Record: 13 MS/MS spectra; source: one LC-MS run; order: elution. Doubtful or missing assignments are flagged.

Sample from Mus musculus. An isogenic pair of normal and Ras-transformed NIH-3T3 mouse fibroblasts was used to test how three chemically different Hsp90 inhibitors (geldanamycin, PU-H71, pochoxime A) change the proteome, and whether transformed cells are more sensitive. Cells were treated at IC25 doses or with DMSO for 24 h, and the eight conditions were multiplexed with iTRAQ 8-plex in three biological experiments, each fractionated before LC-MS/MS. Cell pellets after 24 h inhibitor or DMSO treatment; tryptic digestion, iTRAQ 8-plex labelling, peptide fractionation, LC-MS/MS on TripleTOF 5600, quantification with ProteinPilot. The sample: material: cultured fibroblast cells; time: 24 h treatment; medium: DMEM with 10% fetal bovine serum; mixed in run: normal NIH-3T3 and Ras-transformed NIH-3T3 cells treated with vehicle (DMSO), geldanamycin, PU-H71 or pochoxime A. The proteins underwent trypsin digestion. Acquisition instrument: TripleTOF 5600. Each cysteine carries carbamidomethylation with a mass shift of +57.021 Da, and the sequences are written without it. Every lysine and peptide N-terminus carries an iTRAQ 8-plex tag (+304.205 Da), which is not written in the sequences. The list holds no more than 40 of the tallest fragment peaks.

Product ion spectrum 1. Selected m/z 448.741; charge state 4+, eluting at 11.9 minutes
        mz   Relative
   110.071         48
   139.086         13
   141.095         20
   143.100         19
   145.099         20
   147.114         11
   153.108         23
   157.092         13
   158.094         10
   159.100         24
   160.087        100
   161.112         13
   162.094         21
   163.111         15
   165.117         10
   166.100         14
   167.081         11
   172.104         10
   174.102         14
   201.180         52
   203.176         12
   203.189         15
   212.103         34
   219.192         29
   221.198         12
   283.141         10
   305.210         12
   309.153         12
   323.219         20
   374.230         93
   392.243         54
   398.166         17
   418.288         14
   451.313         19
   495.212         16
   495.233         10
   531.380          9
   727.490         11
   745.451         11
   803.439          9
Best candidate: SPPPNADPNM[+15.9949]K (weak, 60%) / other (weak, 40%)
Assignments: 451.31 -> y1, 392.24 -> b1, 745.45 -> y4-CH4SO

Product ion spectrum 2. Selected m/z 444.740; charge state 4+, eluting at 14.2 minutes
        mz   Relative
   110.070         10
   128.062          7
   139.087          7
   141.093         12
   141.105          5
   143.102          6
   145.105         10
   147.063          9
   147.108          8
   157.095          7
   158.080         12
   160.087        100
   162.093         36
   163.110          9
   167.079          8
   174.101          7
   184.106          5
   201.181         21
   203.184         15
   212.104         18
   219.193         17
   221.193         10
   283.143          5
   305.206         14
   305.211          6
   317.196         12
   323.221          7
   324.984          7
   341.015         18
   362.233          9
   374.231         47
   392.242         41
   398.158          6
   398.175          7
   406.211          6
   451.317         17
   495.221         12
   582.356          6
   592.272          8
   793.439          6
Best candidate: SPPPNADPNMK (strong, 90%)
Mods: only the fixed ones; Calculated mass: 1774.9497 Da; Explained intensity: 13%
Assignments: 451.32 -> y1, 582.36 -> y2, 793.44 -> y4, 392.24 -> b1, 305.21 -> intact tag

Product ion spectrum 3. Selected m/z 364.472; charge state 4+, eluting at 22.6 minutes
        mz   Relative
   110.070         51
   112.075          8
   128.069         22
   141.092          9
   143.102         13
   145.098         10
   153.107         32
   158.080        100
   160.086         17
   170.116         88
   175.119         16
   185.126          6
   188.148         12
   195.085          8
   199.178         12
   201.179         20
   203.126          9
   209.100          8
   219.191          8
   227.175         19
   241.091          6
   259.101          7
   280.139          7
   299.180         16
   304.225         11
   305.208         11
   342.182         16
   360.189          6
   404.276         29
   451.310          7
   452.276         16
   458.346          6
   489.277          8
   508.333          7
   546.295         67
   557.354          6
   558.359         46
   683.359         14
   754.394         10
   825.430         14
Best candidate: VLIAAHGNSLR (very strong, 99%)
Mods: only the fixed ones; Calculated mass: 1453.8672 Da; Explained intensity: 28%
Assignments: 175.12 -> y1, 489.28 -> y4, 546.30 -> y5, 683.36 -> y6, 342.18 -> y6++, 754.39 -> y7, 825.43 -> y8, 241.09 -> internal GNS-H2O, 259.10 -> internal GNS, 280.14 -> internal AAH, 110.07 -> Imm-H

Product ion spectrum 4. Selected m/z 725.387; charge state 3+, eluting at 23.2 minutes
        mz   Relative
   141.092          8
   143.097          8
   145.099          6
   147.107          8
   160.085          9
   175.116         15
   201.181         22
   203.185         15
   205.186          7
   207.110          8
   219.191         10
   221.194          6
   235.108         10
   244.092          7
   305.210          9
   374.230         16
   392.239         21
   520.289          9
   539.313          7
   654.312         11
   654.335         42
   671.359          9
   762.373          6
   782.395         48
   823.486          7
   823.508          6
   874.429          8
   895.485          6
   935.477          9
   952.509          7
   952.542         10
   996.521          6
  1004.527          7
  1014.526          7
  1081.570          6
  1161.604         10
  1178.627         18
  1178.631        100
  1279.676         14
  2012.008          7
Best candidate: SFDQLTPEESKER (very strong, 99%)
Mods: only the fixed ones; Calculated mass: 2173.1476 Da; Explained intensity: 57%
Assignments: 175.12 -> y1, 823.49 -> y4, 952.54 -> y5, 1081.57 -> y6, 1178.63 -> y7, 1279.68 -> y8, 392.24 -> b1, 539.31 -> b2, 654.34 -> b3, 782.40 -> b4, 895.49 -> b5, 996.52 -> b6, 1161.60 -> y7-NH3, 244.09 -> internal DQ, 305.21 -> intact tag

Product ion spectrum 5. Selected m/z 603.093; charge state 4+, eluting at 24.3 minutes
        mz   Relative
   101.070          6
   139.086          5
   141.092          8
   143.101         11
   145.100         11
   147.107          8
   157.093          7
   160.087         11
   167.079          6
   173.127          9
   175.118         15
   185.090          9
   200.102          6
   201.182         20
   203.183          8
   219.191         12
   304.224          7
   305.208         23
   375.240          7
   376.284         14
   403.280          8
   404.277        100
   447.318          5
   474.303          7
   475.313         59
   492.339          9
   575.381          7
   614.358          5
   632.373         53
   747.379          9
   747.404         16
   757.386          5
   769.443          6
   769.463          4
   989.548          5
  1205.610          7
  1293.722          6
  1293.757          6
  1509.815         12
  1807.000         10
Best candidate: VAQPSITDNKDGTVTVR (very strong, 99%)
Mods: only the fixed ones; Calculated mass: 2408.3485 Da; Explained intensity: 63%
Assignments: 175.12 -> y1, 375.24 -> y3, 474.30 -> y4, 632.37 -> y6, 747.40 -> y7, 1293.76 -> y9, 1509.82 -> y11, 1807.00 -> y14, 404.28 -> b1, 475.31 -> b2, 614.36 -> y6-H2O, 769.44 -> b5-H2O, 376.28 -> a1, 447.32 -> a2, 575.38 -> a3, 185.09 -> internal PS, 200.10 -> internal AQ, 101.07 -> Imm-Q

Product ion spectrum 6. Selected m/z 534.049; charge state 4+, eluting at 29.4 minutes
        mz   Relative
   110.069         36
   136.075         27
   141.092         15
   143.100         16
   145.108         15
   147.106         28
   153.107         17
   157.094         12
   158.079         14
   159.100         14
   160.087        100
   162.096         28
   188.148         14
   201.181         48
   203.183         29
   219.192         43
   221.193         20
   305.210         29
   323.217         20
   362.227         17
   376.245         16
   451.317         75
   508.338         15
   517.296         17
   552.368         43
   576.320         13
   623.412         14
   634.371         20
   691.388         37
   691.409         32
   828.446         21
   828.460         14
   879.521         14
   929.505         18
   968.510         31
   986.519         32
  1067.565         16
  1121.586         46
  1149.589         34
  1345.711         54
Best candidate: ETVGHTGYLTFATK (very strong, 99%)
Mods: only the fixed ones; Calculated mass: 2132.1727 Da; Explained intensity: 48%
Assignments: 451.32 -> y1, 552.37 -> y2, 623.41 -> y3, 634.37 -> b3, 691.39 -> b4, 828.45 -> b5, 929.51 -> b6, 986.52 -> b7, 1149.59 -> b8, 517.30 -> b2-H2O, 968.51 -> b7-H2O, 1345.71 -> b10-H2O, 1121.59 -> a8, 110.07 -> Imm-H, 136.08 -> Imm-Y, 305.21 -> intact tag

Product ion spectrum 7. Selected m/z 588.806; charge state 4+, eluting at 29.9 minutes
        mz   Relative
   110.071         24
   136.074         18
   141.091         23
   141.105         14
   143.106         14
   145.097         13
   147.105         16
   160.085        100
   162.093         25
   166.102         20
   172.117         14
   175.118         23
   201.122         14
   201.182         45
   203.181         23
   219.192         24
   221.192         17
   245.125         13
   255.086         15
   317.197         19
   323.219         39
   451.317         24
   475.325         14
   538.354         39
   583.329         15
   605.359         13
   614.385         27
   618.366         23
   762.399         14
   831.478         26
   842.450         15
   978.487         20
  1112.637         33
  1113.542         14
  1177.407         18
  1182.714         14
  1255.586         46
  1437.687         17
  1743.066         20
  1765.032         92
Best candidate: GREDESYNISEVMSK (strong, 90%)
Mods: only the fixed ones; Calculated mass: 2351.1888 Da; Explained intensity: 18%
Assignments: 451.32 -> y1, 538.35 -> y2, 762.40 -> b4, 978.49 -> b6, 1255.59 -> b8, 1437.69 -> b10-H2O, 136.07 -> Imm-Y

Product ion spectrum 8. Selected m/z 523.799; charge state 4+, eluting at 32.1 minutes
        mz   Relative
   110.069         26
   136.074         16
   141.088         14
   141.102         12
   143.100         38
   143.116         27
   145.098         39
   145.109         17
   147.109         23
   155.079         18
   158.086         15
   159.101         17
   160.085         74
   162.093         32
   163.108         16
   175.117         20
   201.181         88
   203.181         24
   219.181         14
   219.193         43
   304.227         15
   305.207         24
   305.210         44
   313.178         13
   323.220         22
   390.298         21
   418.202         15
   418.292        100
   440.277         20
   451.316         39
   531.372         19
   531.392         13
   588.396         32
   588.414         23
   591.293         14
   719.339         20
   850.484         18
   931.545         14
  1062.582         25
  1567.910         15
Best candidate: LIGIDDVPDARGDK (strong, 90%)
Mods: only the fixed ones; Calculated mass: 2091.1785 Da; Explained intensity: 29%
Assignments: 451.32 -> y1, 850.48 -> y5, 1062.58 -> y7, 418.29 -> b1, 531.37 -> b2, 588.40 -> b3, 931.55 -> b6, 390.30 -> a1, 305.21 -> intact tag

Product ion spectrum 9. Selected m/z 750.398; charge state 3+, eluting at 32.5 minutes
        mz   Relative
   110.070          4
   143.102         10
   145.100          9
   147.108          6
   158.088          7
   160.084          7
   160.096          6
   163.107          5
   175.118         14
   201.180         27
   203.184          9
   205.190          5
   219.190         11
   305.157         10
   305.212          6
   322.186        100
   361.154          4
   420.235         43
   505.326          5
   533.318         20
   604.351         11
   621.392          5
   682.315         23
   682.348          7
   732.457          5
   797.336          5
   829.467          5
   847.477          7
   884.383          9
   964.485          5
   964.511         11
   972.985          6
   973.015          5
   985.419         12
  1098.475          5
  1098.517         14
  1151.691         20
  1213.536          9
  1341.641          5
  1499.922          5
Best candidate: DLAKDITSDTSGDFR (very strong, 99%)
Mods: only the fixed ones; Calculated mass: 2248.1797 Da; Explained intensity: 66%
Assignments: 175.12 -> y1, 322.19 -> y2, 682.32 -> y6, 797.34 -> y7, 884.38 -> y8, 985.42 -> y9, 1098.52 -> y10, 1213.54 -> y11, 420.24 -> b1, 533.32 -> b2, 604.35 -> b3, 1151.69 -> b5, 964.51 -> b13++, 305.16 -> y2-NH3, 505.33 -> a2, 732.46 -> internal LAKD, 305.21 -> intact tag

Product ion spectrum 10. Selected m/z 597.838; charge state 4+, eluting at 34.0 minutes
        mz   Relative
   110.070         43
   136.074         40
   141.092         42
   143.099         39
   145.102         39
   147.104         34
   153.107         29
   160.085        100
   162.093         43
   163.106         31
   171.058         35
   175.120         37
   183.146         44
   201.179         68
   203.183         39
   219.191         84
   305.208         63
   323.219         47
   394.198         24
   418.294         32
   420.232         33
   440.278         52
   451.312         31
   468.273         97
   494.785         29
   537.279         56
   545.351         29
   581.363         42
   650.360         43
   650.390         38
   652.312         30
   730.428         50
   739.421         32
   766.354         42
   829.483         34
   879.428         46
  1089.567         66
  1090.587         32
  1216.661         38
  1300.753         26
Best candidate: YLSAQKPLLNDSQFR (very strong, 99%)
Mods: only the fixed ones; Calculated mass: 2387.3423 Da; Explained intensity: 33%
Assignments: 175.12 -> y1, 537.28 -> y4, 652.31 -> y5, 766.35 -> y6, 879.43 -> y7, 1089.57 -> y9, 468.27 -> b1, 581.36 -> b2, 739.42 -> b4, 650.39 -> b6++, 440.28 -> a1, 136.07 -> Imm-Y

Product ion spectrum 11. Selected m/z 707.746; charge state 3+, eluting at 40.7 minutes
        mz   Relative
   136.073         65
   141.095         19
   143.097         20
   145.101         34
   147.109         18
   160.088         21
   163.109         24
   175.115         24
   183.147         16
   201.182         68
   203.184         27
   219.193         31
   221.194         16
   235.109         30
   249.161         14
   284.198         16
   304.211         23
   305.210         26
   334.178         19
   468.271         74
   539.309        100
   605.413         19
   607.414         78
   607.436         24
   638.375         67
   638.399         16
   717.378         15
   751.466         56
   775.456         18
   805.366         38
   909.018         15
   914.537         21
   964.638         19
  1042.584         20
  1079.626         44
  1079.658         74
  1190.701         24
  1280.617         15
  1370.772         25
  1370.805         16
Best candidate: YAVLYQPLFDKR (very strong, 99%)
Mods: only the fixed ones; Calculated mass: 2120.2244 Da; Explained intensity: 52%
Assignments: 175.12 -> y1, 607.41 -> y2, 304.21 -> y2++, 1079.66 -> y6, 1370.77 -> y8, 468.27 -> b1, 539.31 -> b2, 638.38 -> b3, 751.47 -> b4, 914.54 -> b5, 1042.58 -> b6, 1190.70 -> y7-NH3, 136.07 -> Imm-Y, 305.21 -> intact tag

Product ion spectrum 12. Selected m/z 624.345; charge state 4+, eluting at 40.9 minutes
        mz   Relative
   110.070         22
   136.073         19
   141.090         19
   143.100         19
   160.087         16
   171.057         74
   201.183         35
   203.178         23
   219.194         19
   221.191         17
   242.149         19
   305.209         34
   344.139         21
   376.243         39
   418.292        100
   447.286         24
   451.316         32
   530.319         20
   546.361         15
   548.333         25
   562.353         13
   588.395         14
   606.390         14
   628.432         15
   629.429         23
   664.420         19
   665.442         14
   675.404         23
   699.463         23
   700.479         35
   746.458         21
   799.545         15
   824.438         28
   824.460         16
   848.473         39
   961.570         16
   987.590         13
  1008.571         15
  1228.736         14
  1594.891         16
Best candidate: STIGGQIMYLTGM[+15.9949]VDKR (very weak, 35%) / STIGGQIM[+15.9949]YLTGMVDKR (very weak, 10%) / other (weak, 55%)
The peaks do not settle the modification site.
Assignments for the leading candidate: 848.47 -> b6, 961.57 -> b7, 136.07 -> Imm-Y

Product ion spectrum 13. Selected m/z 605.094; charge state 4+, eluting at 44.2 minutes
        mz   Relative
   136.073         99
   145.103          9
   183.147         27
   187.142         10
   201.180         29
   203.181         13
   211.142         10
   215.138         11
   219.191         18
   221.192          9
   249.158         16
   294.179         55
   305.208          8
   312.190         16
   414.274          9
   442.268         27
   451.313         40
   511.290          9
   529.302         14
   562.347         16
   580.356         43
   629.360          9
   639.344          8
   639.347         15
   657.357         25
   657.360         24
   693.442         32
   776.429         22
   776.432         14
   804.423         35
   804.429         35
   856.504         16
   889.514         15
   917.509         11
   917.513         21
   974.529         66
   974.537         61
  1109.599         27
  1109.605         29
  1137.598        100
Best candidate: HSQFIGYPITLYLEK (very strong, 99%)
Mods: only the fixed ones; Calculated mass: 2416.3616 Da; Explained intensity: 72%
Assignments: 451.31 -> y1, 580.36 -> y2, 693.44 -> y3, 856.50 -> y4, 442.27 -> b1, 529.30 -> b2, 657.36 -> b3, 804.43 -> b4, 917.51 -> b5, 974.54 -> b6, 1137.60 -> b7, 562.35 -> y2-H2O, 511.29 -> b2-H2O, 639.35 -> b3-H2O, 414.27 -> a1, 629.36 -> a3, 776.43 -> a4, 889.51 -> a5, 1109.60 -> a7, 183.15 -> internal PI-CO, 187.14 -> internal IT-CO, 211.14 -> internal PI, 215.14 -> internal IT, 294.18 -> internal PIT-H2O, 312.19 -> internal PIT, 136.07 -> Imm-Y